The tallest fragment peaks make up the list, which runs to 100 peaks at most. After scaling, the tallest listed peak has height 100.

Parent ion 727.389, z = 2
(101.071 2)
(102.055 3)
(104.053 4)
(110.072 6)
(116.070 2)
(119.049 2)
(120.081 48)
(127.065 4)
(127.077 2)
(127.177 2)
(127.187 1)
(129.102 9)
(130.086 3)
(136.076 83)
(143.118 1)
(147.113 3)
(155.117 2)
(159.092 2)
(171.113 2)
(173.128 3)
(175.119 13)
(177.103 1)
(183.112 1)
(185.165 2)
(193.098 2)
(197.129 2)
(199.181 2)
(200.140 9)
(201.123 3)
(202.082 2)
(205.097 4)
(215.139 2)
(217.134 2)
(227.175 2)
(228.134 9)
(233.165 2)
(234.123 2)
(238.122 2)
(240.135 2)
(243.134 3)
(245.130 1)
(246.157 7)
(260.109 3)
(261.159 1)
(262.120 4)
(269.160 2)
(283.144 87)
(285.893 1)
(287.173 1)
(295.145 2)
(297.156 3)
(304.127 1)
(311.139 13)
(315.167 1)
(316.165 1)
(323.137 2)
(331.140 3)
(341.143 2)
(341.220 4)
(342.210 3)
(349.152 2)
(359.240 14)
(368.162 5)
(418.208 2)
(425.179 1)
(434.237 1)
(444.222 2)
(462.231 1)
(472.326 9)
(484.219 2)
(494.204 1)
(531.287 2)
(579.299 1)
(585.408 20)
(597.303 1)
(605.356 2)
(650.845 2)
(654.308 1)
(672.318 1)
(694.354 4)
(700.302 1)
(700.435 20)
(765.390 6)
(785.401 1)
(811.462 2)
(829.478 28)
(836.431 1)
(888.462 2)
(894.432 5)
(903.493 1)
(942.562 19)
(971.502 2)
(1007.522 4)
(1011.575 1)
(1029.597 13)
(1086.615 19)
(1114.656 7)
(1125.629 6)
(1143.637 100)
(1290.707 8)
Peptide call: YFGGSLEDLILAR
Est. probability: 70%
Other possibilities: YFGGSLEDLIIAR (15%); YFGGSLEDLLLAR (15%)
Mass alone cannot separate the I and L versions.
Labelled peaks for the leading candidate: immonium E at 102.055, immonium F at 120.081, immonium Y at 136.076, internal SL-CO at 173.128, y1 at 175.119, internal FG-CO at 177.103, internal SL-H2O at 183.112, internal LI-CO at 199.181, internal SL at 201.123, internal GGS at 202.082, internal FG at 205.097, internal LE-CO at 215.139, internal LI at 227.175, internal LE at 243.134, y2 at 246.157, internal FGG at 262.120, a2 at 283.144, b2 at 311.139, internal GGSL at 315.167, y3-NH3 at 342.210, internal FGGS at 349.152, y3 at 359.240, b3 at 368.162, b4 at 425.179, y4 at 472.326, b5-H2O at 494.204, y5 at 585.408, y6 at 700.435, y7-H2O at 811.462, y7 at 829.478, y8 at 942.562, y9-H2O at 1011.575, y9 at 1029.597, y10 at 1086.615, y11-H2O at 1125.629, y11 at 1143.637, y12 at 1290.707

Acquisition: Organism: Maribacter sp. MAR_2009_72. Sample details: strain: MAR_2009_72 (DSM 29384); material: cells; medium: HaHa_100V with 0.3 g/L casamino acids; treatment: galactose; dose: 2 g/L; time: harvest at OD600 0.25. Proteins were subjected to digestion with trypsin. MS2 spectra: HCD, acquired on Q Exactive HF.